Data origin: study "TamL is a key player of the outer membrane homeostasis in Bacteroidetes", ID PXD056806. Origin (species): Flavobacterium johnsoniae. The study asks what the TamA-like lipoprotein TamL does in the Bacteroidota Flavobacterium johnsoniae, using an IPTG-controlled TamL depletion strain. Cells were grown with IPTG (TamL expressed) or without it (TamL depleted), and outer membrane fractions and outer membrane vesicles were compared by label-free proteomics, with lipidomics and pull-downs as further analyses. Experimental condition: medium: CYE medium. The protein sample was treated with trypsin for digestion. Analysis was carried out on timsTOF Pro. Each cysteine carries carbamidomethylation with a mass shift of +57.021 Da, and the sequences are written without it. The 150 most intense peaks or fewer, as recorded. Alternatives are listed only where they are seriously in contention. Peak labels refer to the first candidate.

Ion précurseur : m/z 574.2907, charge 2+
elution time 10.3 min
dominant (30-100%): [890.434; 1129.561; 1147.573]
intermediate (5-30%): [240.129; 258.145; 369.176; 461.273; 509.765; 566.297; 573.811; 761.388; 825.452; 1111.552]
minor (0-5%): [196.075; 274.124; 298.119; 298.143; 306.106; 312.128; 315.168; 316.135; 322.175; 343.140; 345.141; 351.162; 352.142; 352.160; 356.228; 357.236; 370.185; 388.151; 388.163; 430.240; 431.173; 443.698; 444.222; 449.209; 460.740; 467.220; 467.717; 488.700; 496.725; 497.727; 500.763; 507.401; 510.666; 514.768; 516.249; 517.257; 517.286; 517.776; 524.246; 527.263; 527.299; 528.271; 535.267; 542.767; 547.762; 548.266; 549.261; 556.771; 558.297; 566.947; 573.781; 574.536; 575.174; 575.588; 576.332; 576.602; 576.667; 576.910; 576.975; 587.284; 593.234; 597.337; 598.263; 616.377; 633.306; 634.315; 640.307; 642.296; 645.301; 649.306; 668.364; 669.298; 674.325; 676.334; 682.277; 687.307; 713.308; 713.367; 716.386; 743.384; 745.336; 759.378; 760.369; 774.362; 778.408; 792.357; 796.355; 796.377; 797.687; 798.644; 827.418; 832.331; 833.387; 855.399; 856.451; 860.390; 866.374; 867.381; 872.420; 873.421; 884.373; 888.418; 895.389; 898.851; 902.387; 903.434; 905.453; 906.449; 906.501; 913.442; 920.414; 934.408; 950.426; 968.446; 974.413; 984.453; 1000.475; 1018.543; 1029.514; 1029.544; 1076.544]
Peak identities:
461.273: y(4)
761.388: y(6) +WN
890.434: y(7) +E
1018.543: y(8) +K
509.765: y(8)²⁺
258.145: b(2) +EK
687.307: b(5) +EWN
902.387: b(7) +SQ
356.228: y(3)-H2O
558.297: y(5)-NH3
743.384: y(6)-H2O
872.420: y(7)-H2O
500.763: y(8)-H2O²⁺
240.129: b(2)-H2O
369.176: b(3)-H2O
669.298: b(5)-H2O
884.373: b(7)-H2O
984.453: b(8)-NH3
1147.573: precursor
315.168: internal SQV
388.163: internal WNS
444.222: internal KEW
873.421: y(7)-H2O+i
Proposed sequence: EKEWNSQVK - 0.98
Chemical formula: C50H78N14O17
Monoisotopic mass: 1146.5669 Da
Error: -0.1 ppm
Intensity explained: 41%
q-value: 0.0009
Taxon: Flavobacterium johnsoniae
Precursor neutral mass: 1146.567 Da
Order taken from the database: W4-N5, S6-Q7, V8-K9